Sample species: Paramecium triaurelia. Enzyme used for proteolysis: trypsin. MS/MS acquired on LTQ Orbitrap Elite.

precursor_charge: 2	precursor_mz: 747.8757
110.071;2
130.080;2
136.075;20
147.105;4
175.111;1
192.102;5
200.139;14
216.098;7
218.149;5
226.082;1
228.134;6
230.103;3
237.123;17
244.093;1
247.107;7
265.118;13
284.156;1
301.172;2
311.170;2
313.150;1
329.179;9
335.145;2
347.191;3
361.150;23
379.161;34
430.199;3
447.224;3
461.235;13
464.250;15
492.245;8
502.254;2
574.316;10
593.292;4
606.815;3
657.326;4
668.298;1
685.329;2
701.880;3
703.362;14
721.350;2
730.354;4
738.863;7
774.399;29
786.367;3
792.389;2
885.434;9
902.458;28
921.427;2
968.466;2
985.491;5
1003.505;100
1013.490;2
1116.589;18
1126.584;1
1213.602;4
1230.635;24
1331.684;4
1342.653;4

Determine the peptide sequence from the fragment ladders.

The precursor at m/z 747.8757 with charge 2+ has a neutral mass of 1493.737 Da.

The y ions, taken from the C-terminus, build up from water plus a proton (19.018):
y2 218.149: +199.131 = a gap, perhaps A + K
y3 347.191: +129.042 = E
y4 461.235: +114.044 = N
y5 574.316: +113.081 = L/I
y6 703.362: +129.046 = E
y7 774.399: +71.037 = A
y8 902.458: +128.059 = Q
y9 1003.505: +101.047 = T
y10 1116.589: +113.084 = L/I
y11 1230.635: +114.046 = N
y12 1331.684: +101.049 = T
Interval from the last y ion to the full peptide (MH+): 163.06 = Y

From the N-terminus, the b series, with one proton (1.007) as its origin:
b2 265.118: +264.111 = a gap, perhaps T + Y
b3 379.161: +114.043 = N
b4 492.245: +113.084 = L/I
b5 593.292: +101.047 = T
b6 721.350: +128.058 = Q
b7 792.389: +71.039 = A
b8 921.427: +129.038 = E

That gives YTNLTQAELNE<gap 199.131>; these steps do not settle the rest. Each L may be isoleucine.

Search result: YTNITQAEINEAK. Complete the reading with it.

199.131 Da is AK, whose residues add up to 199.132.
The peptide's calculated mass is 1493.736 Da.

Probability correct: 0.99
Interpreted peaks:
  136.075 immonium Y
  200.139 y2-H2O
  216.098 int(TN)
  218.149 y2
  226.082 int(NE-H2O)
  228.134 int(NI)
  237.123 a2
  244.093 int(NE)
  247.107 b2-H2O
  265.118 b2
  329.179 y3-H2O
  347.191 y3
  361.150 b3-H2O
  379.161 b3
  461.235 y4
  464.250 a4
  492.245 b4
  502.254 y9(2+)
  574.316 y5
  593.292 b5
  606.815 y11-H2O(2+)
  703.362 y6
  721.350 b6
  738.863 parent-H2O(2+)
  774.399 y7
  792.389 b7
  885.434 y8-NH3
  902.458 y8
  921.427 b8
  985.491 y9-H2O
  1003.505 y9
  1116.589 y10
  1213.602 y11-NH3
  1230.635 y11
  1331.684 y12